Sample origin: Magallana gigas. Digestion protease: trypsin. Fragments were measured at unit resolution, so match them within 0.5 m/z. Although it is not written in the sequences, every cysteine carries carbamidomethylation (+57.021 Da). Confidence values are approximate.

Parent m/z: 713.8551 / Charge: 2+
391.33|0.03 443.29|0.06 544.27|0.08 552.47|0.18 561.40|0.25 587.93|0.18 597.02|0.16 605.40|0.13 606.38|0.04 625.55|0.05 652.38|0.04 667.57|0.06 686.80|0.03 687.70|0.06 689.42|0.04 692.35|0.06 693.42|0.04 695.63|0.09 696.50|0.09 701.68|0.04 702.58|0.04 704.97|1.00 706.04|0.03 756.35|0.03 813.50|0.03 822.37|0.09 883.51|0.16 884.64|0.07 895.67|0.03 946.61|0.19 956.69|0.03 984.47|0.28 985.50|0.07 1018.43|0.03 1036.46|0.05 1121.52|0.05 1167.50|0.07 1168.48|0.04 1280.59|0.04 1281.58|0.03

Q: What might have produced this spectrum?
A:
1. SFAHTYDTIMLK: 99%

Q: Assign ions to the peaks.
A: 391.33 y3; 443.29 b4; 544.27 b5; 552.47 y9-H2O^2; 561.40 y9^2; 587.93 y10-H2O^2; 597.02 y10^2; 605.40 y5; 606.38 y5 M+1; 689.42 b6-H2O; 704.97 p-H2O^2; 822.37 b7; 883.51 y7; 884.64 y7 M+1; 984.47 y8; 985.50 y8 M+1; 1018.43 b9-H2O; 1036.46 b9; 1121.52 y9; 1167.50 b10; 1168.48 b10 M+1; 1280.59 b11; 1281.58 b11 M+1

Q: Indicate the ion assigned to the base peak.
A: mz=704.97; ion=p-H2O^2; description=the whole peptide after loss of water